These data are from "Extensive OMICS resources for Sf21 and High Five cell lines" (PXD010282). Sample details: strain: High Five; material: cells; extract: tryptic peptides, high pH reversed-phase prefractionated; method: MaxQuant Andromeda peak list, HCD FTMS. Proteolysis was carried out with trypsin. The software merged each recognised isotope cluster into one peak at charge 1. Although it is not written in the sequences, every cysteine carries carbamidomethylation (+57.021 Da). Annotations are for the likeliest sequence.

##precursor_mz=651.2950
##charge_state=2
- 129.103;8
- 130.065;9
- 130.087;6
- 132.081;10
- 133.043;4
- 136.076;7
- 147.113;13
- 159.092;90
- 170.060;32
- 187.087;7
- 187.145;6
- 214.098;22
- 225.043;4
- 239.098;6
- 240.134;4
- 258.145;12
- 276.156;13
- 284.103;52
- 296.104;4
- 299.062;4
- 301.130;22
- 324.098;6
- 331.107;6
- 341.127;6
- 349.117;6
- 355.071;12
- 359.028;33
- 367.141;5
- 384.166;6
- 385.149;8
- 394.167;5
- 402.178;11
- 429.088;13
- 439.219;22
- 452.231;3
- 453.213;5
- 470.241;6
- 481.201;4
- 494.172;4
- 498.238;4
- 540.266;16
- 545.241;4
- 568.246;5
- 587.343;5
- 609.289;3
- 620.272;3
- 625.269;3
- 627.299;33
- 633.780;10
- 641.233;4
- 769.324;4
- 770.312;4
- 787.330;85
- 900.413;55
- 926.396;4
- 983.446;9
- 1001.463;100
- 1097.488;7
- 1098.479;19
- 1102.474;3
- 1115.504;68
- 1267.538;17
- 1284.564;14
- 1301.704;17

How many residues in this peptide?
10 residues.

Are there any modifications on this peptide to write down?
No modification to report.

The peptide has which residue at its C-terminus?
Lysine [K].

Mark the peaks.
147.113 -> y1 +K; 276.156 -> y2 +E; 439.219 -> y3 +Y; 540.266 -> y4 +T; 627.299 -> y5 +S; 787.330 -> y6 +C; 394.167 -> y6(2+); 900.413 -> y7 +L; 1001.463 -> y8 +T; 1115.504 -> y9 +N; 301.130 -> b2 +WN; 402.178 -> b3 +T; 129.103 -> y1-H2O; 130.087 -> y1-NH3; 258.145 -> y2-H2O; 609.289 -> y5-H2O; 769.324 -> y6-H2O; 983.446 -> y8-H2O; 1097.488 -> y9-H2O; 1098.479 -> y9-NH3; 284.103 -> b2-NH3; 384.166 -> b3-H2O; 385.149 -> b3-NH3; 498.238 -> b4-NH3; 331.107 -> internal CST-H2O; 349.117 -> internal CST; 133.043 -> imm C(cam); 136.076 -> imm Y; 159.092 -> imm W

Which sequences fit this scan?
WNTLCSTYEK (99%)

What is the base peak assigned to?
The m/z 1001.463 peak is y8, meaning the last 8 residues (TLCSTYEK), charge 1+.

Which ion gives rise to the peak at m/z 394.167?
m/z 394.167 is y6(2+): the last 6 residues (CSTYEK), charge 2+.

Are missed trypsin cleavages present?
Count: 0.